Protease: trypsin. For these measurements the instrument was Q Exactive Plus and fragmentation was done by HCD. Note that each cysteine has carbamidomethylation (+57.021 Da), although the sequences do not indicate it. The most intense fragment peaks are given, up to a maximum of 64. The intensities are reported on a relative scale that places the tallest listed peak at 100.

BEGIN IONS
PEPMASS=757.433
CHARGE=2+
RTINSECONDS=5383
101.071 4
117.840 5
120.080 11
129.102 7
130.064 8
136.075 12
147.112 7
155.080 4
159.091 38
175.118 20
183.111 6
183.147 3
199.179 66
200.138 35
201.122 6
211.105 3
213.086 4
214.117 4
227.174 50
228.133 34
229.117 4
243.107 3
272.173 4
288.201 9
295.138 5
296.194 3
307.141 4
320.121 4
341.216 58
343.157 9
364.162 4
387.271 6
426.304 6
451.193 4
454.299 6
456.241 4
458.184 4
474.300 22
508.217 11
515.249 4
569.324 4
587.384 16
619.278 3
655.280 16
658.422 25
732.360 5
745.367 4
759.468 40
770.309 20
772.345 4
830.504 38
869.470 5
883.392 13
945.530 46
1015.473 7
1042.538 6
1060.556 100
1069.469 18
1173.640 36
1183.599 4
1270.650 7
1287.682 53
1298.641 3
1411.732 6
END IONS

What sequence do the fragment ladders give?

In neutral form, the 2+ precursor at m/z 757.433 has a mass of 1512.851 Da.

y ladder (C-terminus first), start = water + proton (19.018):
y1 175.118: +156.100 = R
y2 288.201: +113.083 = L/I
y3 387.271: +99.070 = V
y4 474.300: +87.029 = S
y5 587.384: +113.084 = L/I
y6 658.422: +71.038 = A
y7 759.468: +101.046 = T
y8 830.504: +71.036 = A
y9 945.530: +115.026 = D
y10 1060.556: +115.026 = D
y11 1173.640: +113.084 = L/I
y12 1287.682: +114.042 = N
Beyond the last y ion, up to the whole peptide (MH+): 226.18 = perhaps L/I + L/I

b ions in order from the N-terminus, measured from a proton (1.007):
b2 227.174: +226.167 = perhaps L/I + L/I
b3 341.216: +114.042 = N
b4 454.299: +113.083 = L/I
b5 569.324: +115.025 = D

The steps fix [226.167]NLDDATALSVLR, where a mass stands for residues that they leave open. L = Leu or Ile.

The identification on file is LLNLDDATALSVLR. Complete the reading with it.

The gap of 226.167 is LL, calculated 226.168.
The peptide's calculated mass is 1512.851 Da.

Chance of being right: 99%
Ion assignments: 175.118 y1, 183.111 internal-LS-H2O, 199.179 a2, 200.138 internal-LN-CO, 201.122 internal-LS, 227.174 b2, 228.133 internal-LN, 229.117 internal-LD, 288.201 y2, 341.216 b3, 343.157 internal-NLD, 387.271 y3, 426.304 a4, 454.299 b4, 456.241 internal-LNLD, 458.184 internal-NLDD, 474.300 y4, 569.324 b5, 587.384 y5, 658.422 y6, 759.468 y7, 830.504 y8, 945.530 y9, 1042.538 y10-H2O, 1060.556 y10, 1173.640 y11, 1270.650 y12-NH3, 1287.682 y12
Probably mixed in: VNQYNLGPGASVWLDFGSGCK, 3+, precursor 757.03. Ions: 147.112 y1, 214.117 b2, 307.141 y2, 364.162 y3, 451.193 y4, 508.217 y5, 619.278 b5, 655.280 y6, 732.360 b6, 770.309 y7, 883.392 y8, 1069.469 y9